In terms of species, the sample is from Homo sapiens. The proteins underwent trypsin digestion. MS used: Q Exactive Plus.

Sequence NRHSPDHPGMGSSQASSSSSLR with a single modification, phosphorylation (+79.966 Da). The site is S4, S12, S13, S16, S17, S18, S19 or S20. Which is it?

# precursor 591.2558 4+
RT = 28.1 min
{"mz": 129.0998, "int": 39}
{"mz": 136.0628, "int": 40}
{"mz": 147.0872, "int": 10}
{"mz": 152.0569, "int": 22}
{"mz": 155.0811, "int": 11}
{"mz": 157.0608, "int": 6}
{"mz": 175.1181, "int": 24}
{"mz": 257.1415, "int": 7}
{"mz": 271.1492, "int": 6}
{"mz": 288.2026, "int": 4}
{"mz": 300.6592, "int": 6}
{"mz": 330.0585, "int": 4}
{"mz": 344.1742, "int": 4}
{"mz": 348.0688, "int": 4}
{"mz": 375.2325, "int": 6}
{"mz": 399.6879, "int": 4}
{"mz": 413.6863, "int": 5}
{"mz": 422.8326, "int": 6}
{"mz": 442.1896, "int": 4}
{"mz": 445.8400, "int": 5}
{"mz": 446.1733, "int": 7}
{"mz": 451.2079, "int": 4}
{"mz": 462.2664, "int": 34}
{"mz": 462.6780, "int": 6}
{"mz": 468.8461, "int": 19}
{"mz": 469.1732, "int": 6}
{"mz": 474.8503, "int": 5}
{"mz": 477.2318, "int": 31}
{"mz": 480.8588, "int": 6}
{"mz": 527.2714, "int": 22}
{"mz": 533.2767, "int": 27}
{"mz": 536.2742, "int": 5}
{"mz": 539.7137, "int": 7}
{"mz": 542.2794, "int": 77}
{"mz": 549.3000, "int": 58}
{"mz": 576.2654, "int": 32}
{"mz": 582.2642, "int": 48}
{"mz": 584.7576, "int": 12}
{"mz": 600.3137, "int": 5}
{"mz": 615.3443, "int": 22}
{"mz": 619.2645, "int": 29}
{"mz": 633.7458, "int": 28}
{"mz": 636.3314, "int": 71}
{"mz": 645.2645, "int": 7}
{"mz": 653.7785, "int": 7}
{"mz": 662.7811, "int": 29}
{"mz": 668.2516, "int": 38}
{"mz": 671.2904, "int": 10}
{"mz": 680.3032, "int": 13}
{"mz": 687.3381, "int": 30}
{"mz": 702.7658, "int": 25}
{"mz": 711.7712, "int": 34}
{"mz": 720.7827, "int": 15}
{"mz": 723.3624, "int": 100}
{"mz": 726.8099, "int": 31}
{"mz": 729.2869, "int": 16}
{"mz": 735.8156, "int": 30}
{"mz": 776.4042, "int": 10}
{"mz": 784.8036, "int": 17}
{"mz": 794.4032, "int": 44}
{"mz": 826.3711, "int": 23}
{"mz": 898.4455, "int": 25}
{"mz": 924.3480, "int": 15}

The observation of b9++ at 539.7137, b11++ at 633.7458 and b7 at 924.3480 is consistent with S4 and inconsistent with S12. b9++ at 539.7137, b11++ at 633.7458 and b7 at 924.3480 can be matched with the modification on S4, but not with it on S13. For b11++ at 633.7458, y7 at 723.3624 and y8 at 794.4032, S4 gives a match and placement on S16 gives none. With the modification at S4, the peptide reads NRHS[Phospho]PDHPGMGSSQASSSSSLR.

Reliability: secure
Peak annotations: internal-PG (155.0811); y1 (175.1181); b2 (271.1492); y2 (288.2026); y3 (375.2325); b7-H3PO4++ (413.6863); b11+++ (422.8326); y4 (462.2664); b7++ (462.6780); b4-H3PO4 (477.2318); b13+++ (480.8588); b9++ (539.7137); y5 (549.3000); b11-H3PO4++ (584.7576); b11++ (633.7458); y6 (636.3314); b12-H2O++ (668.2516); b13-H2O++ (711.7712); b13++ (720.7827); y7 (723.3624); b14-H3PO4++ (735.8156); b14++ (784.8036); y8 (794.4032); b7-H3PO4 (826.3711); b7 (924.3480)